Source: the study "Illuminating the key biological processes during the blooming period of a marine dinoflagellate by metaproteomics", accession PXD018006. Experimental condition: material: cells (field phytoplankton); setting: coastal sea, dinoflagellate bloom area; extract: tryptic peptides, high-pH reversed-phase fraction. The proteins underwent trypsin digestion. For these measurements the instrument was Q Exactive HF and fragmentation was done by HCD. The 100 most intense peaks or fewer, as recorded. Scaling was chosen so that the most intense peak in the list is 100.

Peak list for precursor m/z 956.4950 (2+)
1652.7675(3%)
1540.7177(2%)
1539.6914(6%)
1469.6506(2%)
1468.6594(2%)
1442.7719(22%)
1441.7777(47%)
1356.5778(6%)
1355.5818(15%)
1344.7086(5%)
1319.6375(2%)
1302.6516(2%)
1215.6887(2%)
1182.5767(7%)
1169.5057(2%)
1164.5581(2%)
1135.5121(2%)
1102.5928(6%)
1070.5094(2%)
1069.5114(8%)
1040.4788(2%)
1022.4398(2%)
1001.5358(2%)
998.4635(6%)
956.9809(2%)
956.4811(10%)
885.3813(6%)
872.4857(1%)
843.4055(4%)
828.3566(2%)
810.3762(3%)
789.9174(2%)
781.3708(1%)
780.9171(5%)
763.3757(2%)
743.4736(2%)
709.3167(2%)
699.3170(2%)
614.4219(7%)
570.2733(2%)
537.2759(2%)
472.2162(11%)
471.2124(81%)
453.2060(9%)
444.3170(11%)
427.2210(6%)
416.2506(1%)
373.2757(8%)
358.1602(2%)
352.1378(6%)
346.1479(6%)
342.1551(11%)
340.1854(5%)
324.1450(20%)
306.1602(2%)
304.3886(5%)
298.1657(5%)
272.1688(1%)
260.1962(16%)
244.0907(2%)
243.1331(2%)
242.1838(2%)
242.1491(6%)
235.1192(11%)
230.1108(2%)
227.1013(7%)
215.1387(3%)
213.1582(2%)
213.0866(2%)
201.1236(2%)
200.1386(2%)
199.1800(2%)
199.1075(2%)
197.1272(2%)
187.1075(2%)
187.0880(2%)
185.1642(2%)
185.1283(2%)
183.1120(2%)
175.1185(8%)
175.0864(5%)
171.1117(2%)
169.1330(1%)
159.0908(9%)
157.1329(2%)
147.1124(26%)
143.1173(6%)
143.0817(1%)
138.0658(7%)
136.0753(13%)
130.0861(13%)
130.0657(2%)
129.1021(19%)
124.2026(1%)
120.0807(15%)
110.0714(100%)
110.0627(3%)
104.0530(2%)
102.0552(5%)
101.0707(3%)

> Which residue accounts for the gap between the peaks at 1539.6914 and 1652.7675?
The difference is 113.0761, which corresponds to leucine or isoleucine (L/I), residue mass 113.0841.

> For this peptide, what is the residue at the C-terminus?
Lysine, written K.

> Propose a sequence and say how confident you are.
FWHPELTEEEGIALIK [very strong]

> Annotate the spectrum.
102.0552 is E immonium | 110.0714 is H immonium | 120.0807 is F immonium | 129.1021 is y1-H2O | 130.0861 is y1-NH3 | 143.1173 is int(GI-CO) | 147.1124 is y1 | 157.1329 is int(IA-CO) | 159.0908 is W immonium | 171.1117 is int(GI) | 185.1283 is int(IA) | 197.1272 is int(LT-H2O) | 199.1075 is int(PE-CO) | 215.1387 is int(LT) | 227.1013 is int(PE) | 235.1192 is int(HP) | 242.1491 is int(GIA) | 242.1838 is y2-H2O | 243.1331 is int(EL) | 260.1962 is y2 | 306.1602 is a2 | 324.1450 is int(WH) | 340.1854 is int(PEL) | 373.2757 is y3 | 444.3170 is y4 | 453.2060 is b3-H2O | 471.2124 is b3 | 472.2162 is b3 isotope | 570.2733 is int(PELTE) | 614.4219 is y6 | 699.3170 is int(PELTEE) | 743.4736 is y7 | 780.9171 is y14-H2O(2+) | 789.9174 is y14(2+) | 810.3762 is b6 | 1001.5358 is y9 | 1040.4788 is b8 | 1102.5928 is y10 | 1169.5057 is b9 | 1215.6887 is y11 | 1344.7086 is y12 | 1355.5818 is b11 | 1356.5778 is b11 isotope | 1441.7777 is y13 | 1442.7719 is y13 isotope | 1468.6594 is b12 | 1469.6506 is b12 isotope | 1539.6914 is b13 | 1652.7675 is b14

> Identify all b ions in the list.
b3, b6, b8, b9, b11, b12, b13 and b14.

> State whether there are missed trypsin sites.
There are none.

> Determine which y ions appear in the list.
y1, y2, y3, y4, y6, y7, y9, y10, y11, y12, y13 and y14.

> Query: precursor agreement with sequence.
Against the calculated m/z of 956.4962, the error is -1.2 ppm.